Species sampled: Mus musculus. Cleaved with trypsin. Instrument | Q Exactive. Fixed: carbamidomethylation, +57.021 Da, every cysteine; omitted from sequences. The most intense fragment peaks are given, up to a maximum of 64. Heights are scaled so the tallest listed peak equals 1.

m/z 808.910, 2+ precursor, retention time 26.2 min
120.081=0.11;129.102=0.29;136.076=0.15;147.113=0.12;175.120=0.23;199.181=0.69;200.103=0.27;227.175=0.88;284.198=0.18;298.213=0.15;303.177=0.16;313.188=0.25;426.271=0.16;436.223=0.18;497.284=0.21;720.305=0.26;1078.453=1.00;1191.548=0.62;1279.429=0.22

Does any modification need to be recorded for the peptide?
No.

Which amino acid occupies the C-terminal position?
R, arginine.

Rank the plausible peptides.
LLAQLTQECQEQR (0.99)

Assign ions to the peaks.
175.120 (y1), 303.177 (y2), 720.305 (y5), 1078.453 (y8), 1191.548 (y9), 227.175 (b2), 298.213 (b3), 426.271 (b4), 199.181 (a2), 200.103 (int(AQ)), 313.188 (int(LAQ))

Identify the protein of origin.
1-phosphatidylinositol 4,5-bisphosphate phosphodiesterase beta-3 (Plcb3, P51432), residues 1168 to 1180.

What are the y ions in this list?
y1, y2, y5, y8 and y9.